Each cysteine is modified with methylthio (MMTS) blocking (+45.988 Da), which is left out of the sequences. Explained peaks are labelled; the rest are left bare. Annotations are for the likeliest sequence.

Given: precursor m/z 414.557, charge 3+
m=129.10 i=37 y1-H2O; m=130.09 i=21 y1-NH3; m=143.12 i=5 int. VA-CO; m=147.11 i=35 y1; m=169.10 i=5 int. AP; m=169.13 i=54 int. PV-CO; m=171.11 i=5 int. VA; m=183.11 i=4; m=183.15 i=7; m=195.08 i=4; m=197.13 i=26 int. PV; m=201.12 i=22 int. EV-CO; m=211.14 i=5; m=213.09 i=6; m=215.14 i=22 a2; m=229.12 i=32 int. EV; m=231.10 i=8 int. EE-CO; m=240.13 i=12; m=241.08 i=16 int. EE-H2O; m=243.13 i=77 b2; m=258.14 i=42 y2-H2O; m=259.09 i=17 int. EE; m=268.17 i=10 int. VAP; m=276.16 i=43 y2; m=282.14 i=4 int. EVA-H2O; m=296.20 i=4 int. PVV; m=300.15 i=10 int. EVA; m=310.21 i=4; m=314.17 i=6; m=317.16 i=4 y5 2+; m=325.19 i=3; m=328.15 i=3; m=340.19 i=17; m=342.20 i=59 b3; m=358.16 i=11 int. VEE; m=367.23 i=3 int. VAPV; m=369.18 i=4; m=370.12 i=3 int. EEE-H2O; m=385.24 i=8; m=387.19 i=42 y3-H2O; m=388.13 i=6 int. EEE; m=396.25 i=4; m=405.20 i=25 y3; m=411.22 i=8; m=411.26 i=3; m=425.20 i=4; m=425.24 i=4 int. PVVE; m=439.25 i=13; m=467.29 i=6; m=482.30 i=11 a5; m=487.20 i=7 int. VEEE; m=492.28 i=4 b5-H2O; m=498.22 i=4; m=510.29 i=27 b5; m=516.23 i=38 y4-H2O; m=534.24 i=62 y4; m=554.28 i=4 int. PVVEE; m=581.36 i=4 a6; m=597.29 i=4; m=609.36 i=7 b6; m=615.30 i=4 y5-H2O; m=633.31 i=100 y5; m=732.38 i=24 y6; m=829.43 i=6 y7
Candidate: LEVAPVVEEEK
Confidence: confident, 99%
Chemical formula: C55H92N12O20; Theoretical neutral mass: 1240.6551 Da; Intensity explained: 88%; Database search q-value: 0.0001; Protein match: Biotin carboxyl carrier protein of acetyl-CoA carboxylase (AXG93_3932s1090, A0A176VKB0); Observed mass: 1240.649 Da

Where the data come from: Species: Marchantia polymorpha. Digest: trypsin. Measured on Orbitrap Exploris 480 (HCD).